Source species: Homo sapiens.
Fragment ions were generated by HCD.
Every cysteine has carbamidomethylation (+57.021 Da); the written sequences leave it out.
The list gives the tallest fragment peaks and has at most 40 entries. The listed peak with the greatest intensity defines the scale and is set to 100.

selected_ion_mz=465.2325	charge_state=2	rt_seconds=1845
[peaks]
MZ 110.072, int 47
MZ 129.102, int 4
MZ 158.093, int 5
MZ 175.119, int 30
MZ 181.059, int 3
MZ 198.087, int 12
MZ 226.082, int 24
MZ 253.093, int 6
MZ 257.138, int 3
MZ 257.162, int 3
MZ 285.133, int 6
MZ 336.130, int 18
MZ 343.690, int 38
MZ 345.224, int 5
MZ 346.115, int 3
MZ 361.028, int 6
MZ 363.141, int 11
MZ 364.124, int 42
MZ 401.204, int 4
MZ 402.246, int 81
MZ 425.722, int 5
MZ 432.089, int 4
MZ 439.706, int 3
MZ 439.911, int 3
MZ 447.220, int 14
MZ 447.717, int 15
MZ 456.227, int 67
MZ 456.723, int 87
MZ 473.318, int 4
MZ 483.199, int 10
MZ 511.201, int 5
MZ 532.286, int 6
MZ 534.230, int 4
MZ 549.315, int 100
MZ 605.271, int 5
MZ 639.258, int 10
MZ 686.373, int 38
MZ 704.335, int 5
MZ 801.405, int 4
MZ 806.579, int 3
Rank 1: QN(deam)HFGAVR
How sure: very strong, 99%
Monoisotopic mass: 928.4515 Da
Error: -1.1 ppm
Explained intensity: 83%
Cleavages seen: 6 of 7
Protein match: Nucleoporin p54 (NUP54, Q7Z3B4)
Protein positions: 441-448
Stretches of unproven order: A6-V7
Explained peaks: y5 (549.315), precursor-NH3²⁺ (456.723), y4 (402.246), precursor-H2O²⁺ (456.227), immonium H (110.072), b3-NH3 (364.124), y6²⁺ (343.690), y6 (686.373), y1 (175.119), b2-H2O (226.082), b3-H2O (363.141), b6-NH3 (639.258), y5-NH3 (532.286), int HF (285.133), int N(deam)H (253.093), y1-NH3 (158.093), y3 (345.224), y7²⁺ (401.204), y7 (801.405), y2-NH3 (257.162), int HF-CO (257.138)